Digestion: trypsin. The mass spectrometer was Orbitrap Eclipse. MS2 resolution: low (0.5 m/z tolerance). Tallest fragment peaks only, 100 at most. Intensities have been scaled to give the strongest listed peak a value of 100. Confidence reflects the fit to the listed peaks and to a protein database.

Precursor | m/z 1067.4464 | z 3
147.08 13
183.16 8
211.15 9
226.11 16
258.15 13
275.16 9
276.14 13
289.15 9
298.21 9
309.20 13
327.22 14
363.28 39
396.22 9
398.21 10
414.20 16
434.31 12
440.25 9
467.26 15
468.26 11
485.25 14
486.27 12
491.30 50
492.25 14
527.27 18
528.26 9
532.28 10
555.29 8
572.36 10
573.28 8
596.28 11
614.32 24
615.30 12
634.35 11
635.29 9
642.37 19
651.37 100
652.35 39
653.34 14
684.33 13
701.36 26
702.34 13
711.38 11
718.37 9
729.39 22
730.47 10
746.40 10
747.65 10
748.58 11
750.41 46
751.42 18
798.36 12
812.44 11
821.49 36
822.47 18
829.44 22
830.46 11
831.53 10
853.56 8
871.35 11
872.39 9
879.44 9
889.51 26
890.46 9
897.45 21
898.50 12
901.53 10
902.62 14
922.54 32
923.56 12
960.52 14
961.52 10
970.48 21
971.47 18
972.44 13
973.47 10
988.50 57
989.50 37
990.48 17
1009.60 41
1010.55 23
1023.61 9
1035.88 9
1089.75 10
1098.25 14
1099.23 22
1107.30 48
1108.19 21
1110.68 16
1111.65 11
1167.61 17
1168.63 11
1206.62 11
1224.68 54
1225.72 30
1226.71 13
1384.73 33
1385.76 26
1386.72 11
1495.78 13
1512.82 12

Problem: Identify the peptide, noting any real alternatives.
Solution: SPQTAEDC[Carbamidomethyl]VPLSC[Carbamidomethyl]NEQC[Carbamidomethyl]GGTSTAVC[Carbamidomethyl]GASEK
Reliability: firm

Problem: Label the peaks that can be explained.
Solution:
- 147.08: y1
- 276.14: y2
- 363.28: y3
- 434.31: y4
- 491.30: y5
- 651.37: y6
- 750.41: y7
- 821.49: y8
- 922.54: y9
- 1009.60: y10
- 1110.68: y11
- 1167.61: y12
- 1224.68: y13
- 1384.73: y14
- 1512.82: y15
- 1107.30: y21(2+)
- 414.20: b4
- 485.25: b5
- 614.32: b6
- 729.39: b7
- 889.51: b8
- 988.50: b9
- 634.35: y6-NH3
- 1206.62: y13-H2O
- 711.38: b7-H2O
- 970.48: b9-H2O
- 701.36: a7
- 960.52: a9
- 492.25: y5 isotope
- 615.30: b6 isotope
- 652.35: y6 isotope
- 730.47: b7 isotope
- 751.42: y7 isotope
- 822.47: y8 isotope
- 890.46: b8 isotope
- 923.56: y9 isotope
- 989.50: b9 isotope
- 1010.55: y10 isotope
- 1111.65: y11 isotope
- 1168.63: y12 isotope
- 1225.72: y13 isotope
- 1385.76: y14 isotope

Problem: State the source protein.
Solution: Uncharacterized protein (TGME49_225690, S8G5U5), residues 558 to 587.

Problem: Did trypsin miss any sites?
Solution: Count: 0.

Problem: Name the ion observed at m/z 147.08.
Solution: m/z 147.08, ion y1, the last residue (K), charge 1+.